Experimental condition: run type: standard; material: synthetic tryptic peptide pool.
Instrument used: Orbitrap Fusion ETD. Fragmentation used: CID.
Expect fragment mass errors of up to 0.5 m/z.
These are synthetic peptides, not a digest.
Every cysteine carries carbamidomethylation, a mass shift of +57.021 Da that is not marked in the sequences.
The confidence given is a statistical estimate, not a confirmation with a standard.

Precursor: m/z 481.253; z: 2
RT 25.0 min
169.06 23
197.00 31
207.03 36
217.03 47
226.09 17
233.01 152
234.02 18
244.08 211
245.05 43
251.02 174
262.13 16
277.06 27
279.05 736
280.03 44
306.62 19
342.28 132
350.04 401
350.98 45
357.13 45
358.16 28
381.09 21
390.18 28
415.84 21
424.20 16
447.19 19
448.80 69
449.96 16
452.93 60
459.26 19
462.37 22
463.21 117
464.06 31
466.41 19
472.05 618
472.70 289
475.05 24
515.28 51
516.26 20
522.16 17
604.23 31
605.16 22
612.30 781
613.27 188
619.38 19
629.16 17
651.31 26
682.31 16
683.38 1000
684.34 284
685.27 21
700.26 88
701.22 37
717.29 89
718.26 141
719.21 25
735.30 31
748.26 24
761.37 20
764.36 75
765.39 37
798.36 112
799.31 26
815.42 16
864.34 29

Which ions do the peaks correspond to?
244.08 = y2 | 357.13 = y3 | 515.28 = y5 | 612.30 = y6 | 683.38 = y7 | 342.28 = y7(2+) | 798.36 = y8 | 279.05 = b2 | 350.04 = b3 | 605.16 = b6 | 718.26 = b7 | 700.26 = b7-18 | 251.02 = a2 | 472.05 = precursor-18(2+) | 350.98 = b3 isotope | 613.27 = y6 isotope | 684.34 = y7 isotope | 701.22 = b7-18 isotope | 719.21 = b7 isotope | 799.31 = y8 isotope

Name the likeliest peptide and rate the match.
YDAPSALPK
Posterior probability: 99%

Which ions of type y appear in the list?
y2, y3, y5, y6, y7 and y8.